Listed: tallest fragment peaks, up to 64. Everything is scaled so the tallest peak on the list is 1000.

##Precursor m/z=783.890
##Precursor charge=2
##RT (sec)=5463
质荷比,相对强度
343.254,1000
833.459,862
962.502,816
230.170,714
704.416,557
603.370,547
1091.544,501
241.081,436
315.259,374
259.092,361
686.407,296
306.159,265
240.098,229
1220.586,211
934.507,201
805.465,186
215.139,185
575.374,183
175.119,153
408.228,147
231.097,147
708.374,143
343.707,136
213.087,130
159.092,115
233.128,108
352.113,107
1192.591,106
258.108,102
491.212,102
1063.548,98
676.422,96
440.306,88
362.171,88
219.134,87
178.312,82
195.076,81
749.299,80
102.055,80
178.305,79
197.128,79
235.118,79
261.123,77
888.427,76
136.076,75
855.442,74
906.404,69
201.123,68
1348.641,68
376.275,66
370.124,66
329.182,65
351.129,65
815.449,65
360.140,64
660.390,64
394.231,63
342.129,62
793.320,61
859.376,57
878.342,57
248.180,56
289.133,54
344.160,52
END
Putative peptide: (tmt)-LPYTEEEEQLS
How sure: secure
Alternative assignments: nothing close
Explained intensity: 79%; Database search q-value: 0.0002; Observed mass: 1565.765 Da; Termini: one end was not made by the enzyme
Explained peaks: y2 at 219.134, b1 at 343.254, b2 at 440.306, b3 at 603.370, b4 at 704.416, b5 at 833.459, b6 at 962.502, b7 at 1091.544, b8 at 1220.586, b9 at 1348.641, y2-H2O at 201.123, y3-H2O at 329.182, b4-H2O at 686.407, b5-H2O at 815.449, a1 at 315.259, a3 at 575.374, a4 at 676.422, a5 at 805.465, a6 at 934.507, a7 at 1063.548, a8 at 1192.591, int(TE-H2O) at 213.087, int(TE) at 231.097, int(PY-CO) at 233.128, int(EQ-H2O) at 240.098, int(EE-H2O) at 241.081, int(EQ) at 258.108, int(EE) at 259.092, int(PY) at 261.123, int(TEE-H2O) at 342.129, int(PYT-H2O) at 344.160, int(TEE) at 360.140, int(PYT) at 362.171, int(PYTE) at 491.212, int(PYTEEE) at 749.299, Imm-E at 102.055, Imm-Y at 136.076, whole tag at 230.170

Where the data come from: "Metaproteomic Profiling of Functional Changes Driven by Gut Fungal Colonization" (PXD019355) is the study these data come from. Source species: Mus musculus. Conditions of this sample: material: jejunal tissue. Proteolytic enzyme: trypsin. How were the spectra acquired? On Orbitrap Fusion Lumos, using HCD.